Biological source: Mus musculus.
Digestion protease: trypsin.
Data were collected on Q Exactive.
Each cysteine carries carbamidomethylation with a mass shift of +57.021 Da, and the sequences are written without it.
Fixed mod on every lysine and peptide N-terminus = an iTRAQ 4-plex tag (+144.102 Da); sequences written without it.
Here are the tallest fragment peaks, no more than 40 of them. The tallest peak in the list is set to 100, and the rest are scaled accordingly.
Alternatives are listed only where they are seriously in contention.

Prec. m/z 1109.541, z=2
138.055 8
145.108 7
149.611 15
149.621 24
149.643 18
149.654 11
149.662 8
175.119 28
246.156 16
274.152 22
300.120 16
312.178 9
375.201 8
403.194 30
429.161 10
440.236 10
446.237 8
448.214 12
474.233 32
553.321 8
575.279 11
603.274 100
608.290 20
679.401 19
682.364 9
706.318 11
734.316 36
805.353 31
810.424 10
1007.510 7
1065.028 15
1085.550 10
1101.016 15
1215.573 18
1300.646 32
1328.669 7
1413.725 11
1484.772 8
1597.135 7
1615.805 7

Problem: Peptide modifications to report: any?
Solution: No.

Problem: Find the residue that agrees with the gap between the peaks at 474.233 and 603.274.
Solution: Measured gap 129.041 versus residue mass 129.043: a match to glutamate (E).

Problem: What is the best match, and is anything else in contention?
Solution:
1) EEAEMAISQFQQEIQHR | 0.99

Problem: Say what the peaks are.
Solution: intact tag 145.108 | y1+ 175.119 | a1+ 246.156 | b1+ 274.152 | y2+ 312.178 | a2+ 375.201 | b2+ 403.194 | y3+ 440.236 | a3+ 446.237 | b3+ 474.233 | y4+ 553.321 | a4+ 575.279 | b4+ 603.274 | y5+ 682.364 | a5+ 706.318 | b5+ 734.316 | b6+ 805.353 | y6+ 810.424 | y8+ 1085.550 | prec-NH3++ 1101.016 | y10+ 1300.646 | y11+ 1413.725 | y12+ 1484.772 | y13+ 1615.805